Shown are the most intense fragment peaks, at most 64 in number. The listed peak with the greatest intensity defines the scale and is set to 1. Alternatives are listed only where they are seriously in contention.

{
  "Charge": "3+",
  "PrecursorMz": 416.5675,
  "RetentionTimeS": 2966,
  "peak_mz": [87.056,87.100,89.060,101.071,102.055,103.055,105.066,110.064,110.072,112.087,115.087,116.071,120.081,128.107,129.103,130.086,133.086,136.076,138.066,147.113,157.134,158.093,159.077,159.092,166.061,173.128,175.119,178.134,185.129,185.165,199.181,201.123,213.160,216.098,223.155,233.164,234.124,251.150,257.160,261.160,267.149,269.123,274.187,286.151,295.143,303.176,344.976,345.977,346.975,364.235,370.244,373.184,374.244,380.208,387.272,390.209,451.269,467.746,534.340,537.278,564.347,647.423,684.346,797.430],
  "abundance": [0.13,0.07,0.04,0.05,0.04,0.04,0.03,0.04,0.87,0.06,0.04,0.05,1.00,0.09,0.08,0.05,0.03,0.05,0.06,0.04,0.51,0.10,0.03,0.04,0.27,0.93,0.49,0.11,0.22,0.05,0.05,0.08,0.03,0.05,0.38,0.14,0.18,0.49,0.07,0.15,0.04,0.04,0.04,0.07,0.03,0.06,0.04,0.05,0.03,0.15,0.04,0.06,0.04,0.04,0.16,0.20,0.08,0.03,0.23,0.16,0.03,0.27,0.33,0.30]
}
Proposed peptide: SLIHIFFSQR
Reliability: 0.99
Mods: none
Chemical formula: C59H90N16O14
Intensity explained: 65%
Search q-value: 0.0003
What each peak is:
- y1, 175.119
- y2, 303.176
- y3, 390.209
- y4, 537.278
- y5, 684.346
- y6, 797.430
- y7^2, 467.746
- b2, 201.123
- b4, 451.269
- b5, 564.347
- y1-NH3, 158.093
- y2-NH3, 286.151
- y3-NH3, 373.184
- a2, 173.128
- int SQ, 216.098
- int IH-CO, 223.155
- int IF-CO, 233.164
- int IH, 251.150
- int IF, 261.160
- int FF-CO, 267.149
- int FF, 295.143
- int LIH, 364.235
- Imm-Q, 101.071
- Imm-H, 110.072
- Imm-R-NH3, 112.087
- Imm-F, 120.081

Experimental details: enzyme=trypsin. Acquired with HCD fragmentation.